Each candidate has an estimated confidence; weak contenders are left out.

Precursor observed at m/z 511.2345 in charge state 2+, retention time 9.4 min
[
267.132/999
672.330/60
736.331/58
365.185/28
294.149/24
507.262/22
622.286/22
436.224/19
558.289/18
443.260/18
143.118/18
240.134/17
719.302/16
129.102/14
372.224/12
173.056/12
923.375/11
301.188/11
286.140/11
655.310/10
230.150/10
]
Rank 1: DGINDAAAM(+15.99)K (90%)
Mods: oxidation on M9
Calculated mass: 1020.4546 Da
Mass error: -0.2 ppm
Intensity explained: 25%
Bonds covered: 7 of 9
Protein: Magnesium-transporting ATPase, P-type 1 (mgtA, Q180M0)
Location: 640-649
Organism: Clostridioides difficile
Neutral mass: 1020.454 Da
Termini: one end was not made by the enzyme
Interpreted peaks: y1-H2O 129.10 | b2 173.06 | y2-CH4SO 230.15 | b3 286.14 | y2 294.15 | y3-CH4SO 301.19 | y3 365.19 | y4-CH4SO 372.22 | y4 436.22 | y5-CH4SO 443.26 | y5 507.26 | y6-CH4SO 558.29 | y6 622.29 | y7-CH4SO 672.33 | y7-NH3 719.30 | y7 736.33

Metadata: Origin (species): Clostridioides difficile 630. Sample conditions: strain: 630Δerm; genotype: wild type; material: cells; medium: brain heart infusion; treatment: none (control, before nisin); time: 0 min; extract: membrane fraction; method: Q Exactive, top10 DDA. Enzymatic digestion was performed using trypsin. Fragmentation mode: HCD.